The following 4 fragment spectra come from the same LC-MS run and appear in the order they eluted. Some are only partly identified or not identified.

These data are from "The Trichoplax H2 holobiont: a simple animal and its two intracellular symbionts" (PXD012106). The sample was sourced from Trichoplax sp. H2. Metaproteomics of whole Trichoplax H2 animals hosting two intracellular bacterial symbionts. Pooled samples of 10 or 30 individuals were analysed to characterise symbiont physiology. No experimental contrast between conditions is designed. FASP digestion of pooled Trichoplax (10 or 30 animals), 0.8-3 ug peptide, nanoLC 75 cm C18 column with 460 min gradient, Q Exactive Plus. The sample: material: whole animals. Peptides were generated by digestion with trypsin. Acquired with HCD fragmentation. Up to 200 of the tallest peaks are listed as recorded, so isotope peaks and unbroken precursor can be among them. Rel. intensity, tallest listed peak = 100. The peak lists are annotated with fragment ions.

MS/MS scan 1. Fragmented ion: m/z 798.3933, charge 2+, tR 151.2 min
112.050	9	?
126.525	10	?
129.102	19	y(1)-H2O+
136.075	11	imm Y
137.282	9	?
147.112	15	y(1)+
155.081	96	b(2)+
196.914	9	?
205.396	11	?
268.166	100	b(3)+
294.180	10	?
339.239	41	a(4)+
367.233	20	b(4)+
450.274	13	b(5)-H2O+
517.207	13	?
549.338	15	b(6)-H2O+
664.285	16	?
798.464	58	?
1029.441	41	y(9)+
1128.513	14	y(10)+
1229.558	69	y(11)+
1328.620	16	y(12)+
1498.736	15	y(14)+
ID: PGIVTVYEEDGTTSK [0.99]
Formula: C69H110N16O27
Share of listed intensity explained: 77%
Residues whose order the peaks leave open: Y7-S14

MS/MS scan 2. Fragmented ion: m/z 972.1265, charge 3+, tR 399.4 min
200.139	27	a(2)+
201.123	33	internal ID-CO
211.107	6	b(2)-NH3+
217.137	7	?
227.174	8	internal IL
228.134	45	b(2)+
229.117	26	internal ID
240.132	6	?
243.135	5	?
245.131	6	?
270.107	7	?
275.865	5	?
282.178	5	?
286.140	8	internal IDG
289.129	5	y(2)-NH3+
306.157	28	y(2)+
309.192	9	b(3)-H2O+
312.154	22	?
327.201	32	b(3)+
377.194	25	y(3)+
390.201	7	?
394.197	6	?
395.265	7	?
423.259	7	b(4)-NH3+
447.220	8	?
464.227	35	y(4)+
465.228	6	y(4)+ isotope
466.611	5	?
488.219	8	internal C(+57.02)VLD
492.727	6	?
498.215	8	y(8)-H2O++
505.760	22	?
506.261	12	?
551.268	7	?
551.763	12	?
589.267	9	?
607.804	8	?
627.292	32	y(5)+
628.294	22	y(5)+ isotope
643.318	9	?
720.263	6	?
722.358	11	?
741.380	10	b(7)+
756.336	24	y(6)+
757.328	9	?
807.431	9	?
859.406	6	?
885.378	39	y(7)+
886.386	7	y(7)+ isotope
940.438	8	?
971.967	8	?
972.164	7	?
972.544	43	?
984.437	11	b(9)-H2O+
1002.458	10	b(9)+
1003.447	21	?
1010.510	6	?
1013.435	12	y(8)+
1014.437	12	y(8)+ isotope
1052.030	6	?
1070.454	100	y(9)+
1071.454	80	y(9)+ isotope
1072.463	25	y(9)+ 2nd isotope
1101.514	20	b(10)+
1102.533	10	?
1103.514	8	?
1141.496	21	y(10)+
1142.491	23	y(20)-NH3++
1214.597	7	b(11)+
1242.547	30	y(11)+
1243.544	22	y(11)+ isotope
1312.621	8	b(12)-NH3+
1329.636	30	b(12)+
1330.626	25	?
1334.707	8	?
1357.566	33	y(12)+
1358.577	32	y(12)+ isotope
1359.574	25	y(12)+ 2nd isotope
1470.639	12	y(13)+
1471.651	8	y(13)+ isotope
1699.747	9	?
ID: QVVIDGETC(+57.02)VLDILDTAGQEEYSAMR isolated at M+2 [0.99]
Formula: C122H198N32O46S2
Share of listed intensity explained: 72%
Residues whose order the peaks leave open: Q1-V2, I4-E7, T8-C9, M25-R26

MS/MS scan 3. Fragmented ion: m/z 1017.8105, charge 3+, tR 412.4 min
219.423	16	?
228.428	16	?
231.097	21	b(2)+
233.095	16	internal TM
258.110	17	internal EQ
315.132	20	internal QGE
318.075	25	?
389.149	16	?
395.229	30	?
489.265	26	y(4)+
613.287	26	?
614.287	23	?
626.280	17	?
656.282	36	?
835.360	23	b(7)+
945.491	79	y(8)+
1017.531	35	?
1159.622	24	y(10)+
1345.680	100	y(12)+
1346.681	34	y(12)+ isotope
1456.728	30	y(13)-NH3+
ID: TEQEFAEYFTTMVQGETLDDLLENVK isolated at M+1 [0.60]

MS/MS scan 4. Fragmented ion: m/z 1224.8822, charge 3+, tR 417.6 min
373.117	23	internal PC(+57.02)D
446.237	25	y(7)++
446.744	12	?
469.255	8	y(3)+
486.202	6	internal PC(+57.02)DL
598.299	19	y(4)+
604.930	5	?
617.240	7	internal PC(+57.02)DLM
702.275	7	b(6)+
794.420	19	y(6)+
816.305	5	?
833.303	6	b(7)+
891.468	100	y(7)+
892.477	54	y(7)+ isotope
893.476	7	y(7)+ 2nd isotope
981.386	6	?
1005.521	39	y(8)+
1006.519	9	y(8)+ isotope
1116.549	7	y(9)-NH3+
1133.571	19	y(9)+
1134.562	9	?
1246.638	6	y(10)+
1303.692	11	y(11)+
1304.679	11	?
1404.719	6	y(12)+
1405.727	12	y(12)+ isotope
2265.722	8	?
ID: SEPC(+57.02)DLMFFGSDDNFENIM(+15.99)TGLQNPPVEFFR isolated at M+3 [0.70] / SEPC(+57.02)DLM(+15.99)FFGSDDNFENIMTGLQNPPVEFFR isolated at M+3 [0.10]